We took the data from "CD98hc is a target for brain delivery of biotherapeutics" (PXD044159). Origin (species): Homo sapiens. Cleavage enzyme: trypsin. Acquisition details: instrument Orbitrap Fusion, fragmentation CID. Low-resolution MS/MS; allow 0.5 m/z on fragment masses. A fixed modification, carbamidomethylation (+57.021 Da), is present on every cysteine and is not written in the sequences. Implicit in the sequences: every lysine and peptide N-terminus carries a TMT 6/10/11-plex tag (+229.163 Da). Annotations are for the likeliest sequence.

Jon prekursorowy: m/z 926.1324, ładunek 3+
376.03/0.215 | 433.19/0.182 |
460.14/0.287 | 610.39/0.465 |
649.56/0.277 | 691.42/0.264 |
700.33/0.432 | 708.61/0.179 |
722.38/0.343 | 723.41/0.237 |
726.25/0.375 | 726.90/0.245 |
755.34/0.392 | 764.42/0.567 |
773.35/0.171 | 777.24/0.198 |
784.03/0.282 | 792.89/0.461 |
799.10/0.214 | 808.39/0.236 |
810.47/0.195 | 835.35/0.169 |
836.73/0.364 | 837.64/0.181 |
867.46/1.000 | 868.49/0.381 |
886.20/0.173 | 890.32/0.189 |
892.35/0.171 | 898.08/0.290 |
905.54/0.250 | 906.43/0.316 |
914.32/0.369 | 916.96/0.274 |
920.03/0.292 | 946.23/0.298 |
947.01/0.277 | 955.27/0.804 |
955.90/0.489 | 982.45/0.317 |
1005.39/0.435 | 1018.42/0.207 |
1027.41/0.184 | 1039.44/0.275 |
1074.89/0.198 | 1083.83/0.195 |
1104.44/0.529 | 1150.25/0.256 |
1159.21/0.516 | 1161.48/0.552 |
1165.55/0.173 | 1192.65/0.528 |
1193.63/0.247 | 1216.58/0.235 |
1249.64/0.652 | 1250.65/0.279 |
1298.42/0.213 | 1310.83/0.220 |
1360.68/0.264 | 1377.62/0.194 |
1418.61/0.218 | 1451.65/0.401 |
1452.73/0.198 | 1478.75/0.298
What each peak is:
- y3, 610.39
- y4, 723.41
- y5, 810.47
- y6, 867.46
- y7, 982.45
- y9, 1192.65
- y10, 1249.64
- y11, 1377.62
- y12, 1478.75
- y13++, 808.39
- y14++, 836.73
- y20++, 1159.21
- y20+++, 773.35
- y21++, 1216.58
- b2, 460.14
- b5, 777.24
- b6, 906.43
- b7, 1005.39
- b8, 1104.44
- b9, 1161.48
- b10, 1298.42
- b11++, 700.33
- b12++, 764.42
- b13++, 792.89
- b15++, 898.08
- b16++, 955.27
- b18++, 1027.41
- b19++, 1083.83
- b20++, 1165.55
- y11-NH3, 1360.68
- b11-H2O++, 691.42
- b12-H2O++, 755.34
- b13-H2O++, 784.03
- b18-H2O++, 1018.42
- y6 isotope, 868.49
- y9 isotope, 1193.63
- y10 isotope, 1250.65
Candidate sequences:
  DDGMEEVVGHTQGPLDGSLYAK 99%
Modifications: only the fixed ones | Formula: C114[13C]8H192N28[15N]2O41S | Theoretical neutral mass: 2775.3791 Da | Precursor error: -1.3 ppm | Share of listed intensity explained: 66% | Protein: Tensin-1 (TNS1, Q9HBL0) | Protein positions: 472-493 | Species: Homo sapiens